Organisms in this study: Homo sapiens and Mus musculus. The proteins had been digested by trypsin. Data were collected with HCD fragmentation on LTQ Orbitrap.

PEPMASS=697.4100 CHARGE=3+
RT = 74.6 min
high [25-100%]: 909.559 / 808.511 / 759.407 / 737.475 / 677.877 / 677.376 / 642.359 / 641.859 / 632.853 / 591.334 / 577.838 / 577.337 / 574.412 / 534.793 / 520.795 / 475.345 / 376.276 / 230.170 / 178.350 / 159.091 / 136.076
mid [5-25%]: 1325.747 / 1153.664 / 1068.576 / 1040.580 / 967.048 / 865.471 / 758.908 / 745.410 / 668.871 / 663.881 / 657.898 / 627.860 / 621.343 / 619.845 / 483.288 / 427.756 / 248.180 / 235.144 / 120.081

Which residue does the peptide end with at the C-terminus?
The residue is lysine (K).

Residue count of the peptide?
14 residues.

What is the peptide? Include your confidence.
(+229.16)-NRPPSTWLTAYVVK(+229.16) 0.99

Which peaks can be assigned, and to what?
immonium Y	136.076
immonium W	159.091
intact tag	230.170
y(1)	376.276
y(2)	475.345
b(2)-17	483.288
b(7)(2+)	534.793
y(3)	574.412
b(8)(2+)	591.334
b(9)-18(2+)	632.853
b(9)(2+)	641.859
b(9)(2+)+i	642.359
b(10)(2+)	677.376
b(10)(2+)+i	677.877
y(4)	737.475
b(11)(2+)	758.908
b(11)(2+)+i	759.407
y(5)	808.511
b(6)-17	865.471
y(6)	909.559
a(7)	1040.580
b(7)	1068.576

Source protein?
Complement C3 (C3, P01027, Mus musculus), residues 1071 to 1084.

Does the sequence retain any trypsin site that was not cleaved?
None present.

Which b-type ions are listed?
b7, b8, b9, b10 and b11.

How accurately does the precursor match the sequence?
-0.4 ppm, based on a calculated m/z of 697.4103.